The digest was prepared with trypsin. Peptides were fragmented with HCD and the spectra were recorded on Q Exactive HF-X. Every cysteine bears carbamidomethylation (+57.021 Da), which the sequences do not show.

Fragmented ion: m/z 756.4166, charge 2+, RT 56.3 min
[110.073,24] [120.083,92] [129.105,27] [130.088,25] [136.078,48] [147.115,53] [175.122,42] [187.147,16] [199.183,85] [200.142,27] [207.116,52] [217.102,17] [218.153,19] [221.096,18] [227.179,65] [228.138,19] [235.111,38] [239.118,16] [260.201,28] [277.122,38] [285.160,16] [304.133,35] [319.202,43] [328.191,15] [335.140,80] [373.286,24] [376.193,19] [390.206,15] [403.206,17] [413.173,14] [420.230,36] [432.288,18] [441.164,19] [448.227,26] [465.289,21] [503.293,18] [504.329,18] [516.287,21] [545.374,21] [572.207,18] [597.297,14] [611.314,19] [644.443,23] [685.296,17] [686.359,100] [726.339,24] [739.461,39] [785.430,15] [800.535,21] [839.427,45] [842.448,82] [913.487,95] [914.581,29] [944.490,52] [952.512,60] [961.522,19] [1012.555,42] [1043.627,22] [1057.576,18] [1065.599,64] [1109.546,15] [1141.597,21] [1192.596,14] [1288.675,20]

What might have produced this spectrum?
1) FSSFENGVVLLTAK: 90%

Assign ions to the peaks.
120.083: F immonium, 129.105: y1-H2O, 130.088: y1-NH3, 147.115: y1, 200.142: y2-H2O, 207.116: a2, 217.102: b2-H2O, 218.153: y2, 235.111: b2, 304.133: b3-H2O, 319.202: y3, 432.288: y4, 545.374: y5, 644.443: y6, 800.535: y8, 914.581: y9, 1043.627: y10

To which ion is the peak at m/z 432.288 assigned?
For m/z 432.288, the assignment is y4: the last 4 residues (LTAK), charge 1+.

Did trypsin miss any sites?
Zero missed sites.

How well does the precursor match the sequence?
Theory gives m/z 756.4088; the error is then +10.2 ppm.